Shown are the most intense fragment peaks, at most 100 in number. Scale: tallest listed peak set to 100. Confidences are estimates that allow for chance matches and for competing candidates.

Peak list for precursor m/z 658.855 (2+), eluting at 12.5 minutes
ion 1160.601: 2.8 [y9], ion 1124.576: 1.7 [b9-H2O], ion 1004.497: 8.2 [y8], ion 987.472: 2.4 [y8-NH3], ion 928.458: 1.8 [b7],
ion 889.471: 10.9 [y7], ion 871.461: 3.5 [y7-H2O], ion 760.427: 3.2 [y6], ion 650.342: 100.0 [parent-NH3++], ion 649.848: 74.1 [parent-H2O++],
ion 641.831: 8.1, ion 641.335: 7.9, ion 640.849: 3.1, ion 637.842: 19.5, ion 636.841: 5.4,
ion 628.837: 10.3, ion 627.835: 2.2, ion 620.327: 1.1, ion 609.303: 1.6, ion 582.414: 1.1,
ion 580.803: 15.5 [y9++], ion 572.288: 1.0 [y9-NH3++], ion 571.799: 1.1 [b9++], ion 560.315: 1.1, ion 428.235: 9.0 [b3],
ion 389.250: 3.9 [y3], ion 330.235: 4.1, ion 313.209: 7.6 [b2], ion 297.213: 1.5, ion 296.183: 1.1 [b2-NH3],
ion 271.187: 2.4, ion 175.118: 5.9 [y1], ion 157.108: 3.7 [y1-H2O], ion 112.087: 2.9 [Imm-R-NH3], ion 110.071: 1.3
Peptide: RRDEKNELTR
Probability: 99%
Chemical formula: C52H93N21O19 | Calculated monoisotopic mass: 1315.6957 Da | Backbone bonds with an ion: 6 of 9 | Protein match: E3 ubiquitin-protein ligase RBBP6 (RBBP6, Q7Z6E9) | Residues: 1487-1496 | Observed mass: 1315.695 Da | Order not shown by the fragments: K5-E7, L8-T9

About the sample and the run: The sample derives from Homo sapiens. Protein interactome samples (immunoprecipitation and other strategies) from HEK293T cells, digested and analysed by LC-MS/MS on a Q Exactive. Experimental condition: strain: HEK293T; material: cells. Proteolysis: trypsin. Precursor fragmentation: HCD.